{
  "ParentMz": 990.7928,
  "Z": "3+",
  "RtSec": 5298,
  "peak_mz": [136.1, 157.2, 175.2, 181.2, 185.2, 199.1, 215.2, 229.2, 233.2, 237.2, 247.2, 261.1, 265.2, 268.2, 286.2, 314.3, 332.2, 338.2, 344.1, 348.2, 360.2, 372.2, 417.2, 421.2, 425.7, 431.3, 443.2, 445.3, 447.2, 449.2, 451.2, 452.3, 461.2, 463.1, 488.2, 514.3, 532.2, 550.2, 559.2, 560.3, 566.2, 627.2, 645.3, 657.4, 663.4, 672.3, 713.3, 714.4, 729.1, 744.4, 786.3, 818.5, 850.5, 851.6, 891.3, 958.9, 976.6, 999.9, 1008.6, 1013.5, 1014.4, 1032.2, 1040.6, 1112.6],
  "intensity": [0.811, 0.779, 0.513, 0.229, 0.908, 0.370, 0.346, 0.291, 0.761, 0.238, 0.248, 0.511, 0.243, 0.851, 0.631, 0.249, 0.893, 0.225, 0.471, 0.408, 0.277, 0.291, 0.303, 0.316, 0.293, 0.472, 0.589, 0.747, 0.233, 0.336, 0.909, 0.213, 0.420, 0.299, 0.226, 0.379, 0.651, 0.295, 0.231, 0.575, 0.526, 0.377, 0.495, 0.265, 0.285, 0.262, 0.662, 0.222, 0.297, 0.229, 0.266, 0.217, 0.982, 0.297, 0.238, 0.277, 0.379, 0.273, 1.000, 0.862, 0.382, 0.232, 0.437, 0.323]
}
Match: SPTYTLVEPYALDNM(ox)M(ox)VYHFDLYR (50%); or SPTYTLVEPYAIDNM(ox)M(ox)VYHFDLYR (50%)
Observed mass: 2969.357 Da
Matched peaks under the best match: 175.2 (y(1)); 338.2 (y(2)); 451.2 (y(3)); 566.2 (y(4)); 713.3 (y(5)); 850.5 (y(6)); 425.7 (y(6)(2+)); 1013.5 (y(7)); 1112.6 (y(8)); 818.5 (y(12)(2+)); 1040.6 (y(16)(2+)); 185.2 (b(2)); 286.2 (b(3)); 449.2 (b(4)); 550.2 (b(5)); 663.4 (b(6)); 891.3 (b(8)); 268.2 (b(3)-18); 431.3 (b(4)-18); 744.4 (b(7)-18); 157.2 (a(2) or y(1)-18); 136.1 (immonium Y); 452.3 (y(3) iso1); 714.4 (y(5) iso1); 851.6 (y(6) iso1); 1014.4 (y(7) iso1)

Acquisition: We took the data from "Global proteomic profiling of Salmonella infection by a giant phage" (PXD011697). Sample details: organism: Salmonella enterica serovar Typhimurium; material: cells; medium: M9CA medium with glucose. Digestion of the proteins employed trypsin. Run on Orbitrap Fusion Lumos. Fragments were measured at unit resolution, so match them within 0.5 m/z.